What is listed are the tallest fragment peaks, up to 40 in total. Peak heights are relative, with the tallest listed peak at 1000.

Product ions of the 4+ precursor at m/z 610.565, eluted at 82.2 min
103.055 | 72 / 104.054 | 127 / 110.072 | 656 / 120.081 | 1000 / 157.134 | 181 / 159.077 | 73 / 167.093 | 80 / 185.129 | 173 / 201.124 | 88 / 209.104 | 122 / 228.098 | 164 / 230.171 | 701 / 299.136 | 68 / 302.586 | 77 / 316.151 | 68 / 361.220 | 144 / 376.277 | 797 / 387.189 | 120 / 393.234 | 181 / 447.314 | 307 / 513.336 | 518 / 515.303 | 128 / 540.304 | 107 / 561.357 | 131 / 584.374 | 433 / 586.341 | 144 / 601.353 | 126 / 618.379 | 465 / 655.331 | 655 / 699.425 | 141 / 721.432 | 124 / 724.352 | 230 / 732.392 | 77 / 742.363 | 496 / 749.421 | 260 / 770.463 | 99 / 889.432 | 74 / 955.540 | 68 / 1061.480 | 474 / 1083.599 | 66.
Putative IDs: {"[TMT6plex]-YFDSFGDLSSASAIMGNAK[TMT6plex]": "secure, 99%"}
Mods: a TMT 6/10/11-plex tag on the N-terminus and a TMT 6/10/11-plex tag on K19
Monoisotopic mass: 2438.2194 Da
Backbone bonds with an ion: 11 of 18
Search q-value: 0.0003
Observed mass: 2438.231 Da
Fragment assignments: 104.054 M immonium | 120.081 F immonium | 157.134 internal-AI-CO | 159.077 internal-SA | 185.129 internal-AI | 201.124 internal-LS | 230.171 cleaved tag | 316.151 internal-DLS | 376.277 y1 | 393.234 b1 | 447.314 y2 | 540.304 b2 | 561.357 y3 | 601.353 y4-NH3 | 618.379 y4 | 655.331 b3 | 724.352 b4-H2O | 732.392 y5-NH3 | 742.363 b4 | 749.421 y5 | 889.432 b5 | 1061.480 b7

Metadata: Sample source (organism): Mus musculus. Experimental condition: material: skeletal muscle. The proteins had been digested by trypsin. Which instrument? Q Exactive HF.